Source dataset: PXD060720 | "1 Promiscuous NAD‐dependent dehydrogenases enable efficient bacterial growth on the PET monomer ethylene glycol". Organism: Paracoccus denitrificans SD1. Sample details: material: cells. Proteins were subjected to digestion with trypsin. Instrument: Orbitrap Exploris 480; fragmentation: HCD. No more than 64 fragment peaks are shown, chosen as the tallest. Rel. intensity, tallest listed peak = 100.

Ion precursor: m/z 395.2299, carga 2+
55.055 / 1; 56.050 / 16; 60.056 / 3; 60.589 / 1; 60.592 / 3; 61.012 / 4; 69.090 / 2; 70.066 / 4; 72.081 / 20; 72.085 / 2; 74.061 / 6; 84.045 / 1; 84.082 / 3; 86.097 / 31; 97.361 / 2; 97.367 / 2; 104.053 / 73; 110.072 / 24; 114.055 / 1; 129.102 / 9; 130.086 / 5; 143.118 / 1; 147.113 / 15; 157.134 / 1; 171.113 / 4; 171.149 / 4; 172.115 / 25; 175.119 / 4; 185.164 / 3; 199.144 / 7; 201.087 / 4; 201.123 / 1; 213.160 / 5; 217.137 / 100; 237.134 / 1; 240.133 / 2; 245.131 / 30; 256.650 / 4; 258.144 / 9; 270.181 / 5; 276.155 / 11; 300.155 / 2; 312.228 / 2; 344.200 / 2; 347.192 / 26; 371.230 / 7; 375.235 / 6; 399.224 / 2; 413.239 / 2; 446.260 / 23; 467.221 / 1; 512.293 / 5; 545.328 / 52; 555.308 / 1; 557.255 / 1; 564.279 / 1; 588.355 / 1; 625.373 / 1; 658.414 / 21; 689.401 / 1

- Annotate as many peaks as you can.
  147.113	y1
276.155	y2
347.192	y3
446.260	y4
545.328	y5
658.414	y6
245.131	b2
344.200	b3
129.102	y1-H2O
130.086	y1-NH3
258.144	y2-H2O
217.137	a2
143.118	int(VA-CO)
171.113	int(VA)
171.149	int(VV-CO)
185.164	int(LV-CO)
199.144	int(VV)
201.087	int(AE)
213.160	int(LV)
270.181	int(VVA)
300.155	int(VAE)
312.228	int(LVV)
399.224	int(VVAE)
72.081	imm V
84.045	imm E-H2O
84.082	imm K-NH3
86.097	imm L/I
104.053	imm M

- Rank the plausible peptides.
  MLVVAEK
Estimated confidence: 99%

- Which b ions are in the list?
  b2 and b3.

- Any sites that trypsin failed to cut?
  Count: 0.

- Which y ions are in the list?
  y1, y2, y3, y4, y5 and y6.